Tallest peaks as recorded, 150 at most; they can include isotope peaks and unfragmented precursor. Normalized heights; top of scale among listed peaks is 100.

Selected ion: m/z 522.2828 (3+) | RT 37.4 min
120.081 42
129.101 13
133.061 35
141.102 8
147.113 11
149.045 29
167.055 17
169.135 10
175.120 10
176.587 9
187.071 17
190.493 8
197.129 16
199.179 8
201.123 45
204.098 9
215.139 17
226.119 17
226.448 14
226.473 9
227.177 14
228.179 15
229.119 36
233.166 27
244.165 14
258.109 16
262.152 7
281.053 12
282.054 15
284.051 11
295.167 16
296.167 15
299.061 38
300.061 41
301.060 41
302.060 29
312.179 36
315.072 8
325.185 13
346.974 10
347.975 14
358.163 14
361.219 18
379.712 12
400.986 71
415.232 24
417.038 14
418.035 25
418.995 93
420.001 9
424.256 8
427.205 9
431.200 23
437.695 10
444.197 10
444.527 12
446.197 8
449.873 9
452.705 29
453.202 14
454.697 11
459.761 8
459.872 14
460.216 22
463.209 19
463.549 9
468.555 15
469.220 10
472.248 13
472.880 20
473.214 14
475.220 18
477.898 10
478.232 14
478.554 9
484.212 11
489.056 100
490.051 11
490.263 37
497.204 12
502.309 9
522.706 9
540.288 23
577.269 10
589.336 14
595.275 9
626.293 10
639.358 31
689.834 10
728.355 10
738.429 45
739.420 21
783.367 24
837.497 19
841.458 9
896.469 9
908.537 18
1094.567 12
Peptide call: VEELGEAVVVIDHR
Estimated probability: 99%
Error: +0.6 ppm
Intensity explained: 16%
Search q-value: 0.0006
Order taken from the database: V1-E2, L4-E6
Peak assignments: 738.429 -> y6, 201.123 -> a2, 312.179 -> y2, 229.119 -> b2, 639.358 -> y5, 540.288 -> y4, 837.497 -> y7, 908.537 -> y8, 358.163 -> b3, 728.355 -> b7, 175.120 -> y1, 427.205 -> y3

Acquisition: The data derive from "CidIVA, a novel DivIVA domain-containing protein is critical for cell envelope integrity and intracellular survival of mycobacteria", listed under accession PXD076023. Sample conditions: organism: Mycobacterium smegmatis; material: cell lysate immunoprecipitate; treatment: anti-FLAG pull-down; time: 12 h growth. The protein sample was treated with trypsin for digestion. The instrument was orbitrap, and the fragmentation method was HCD.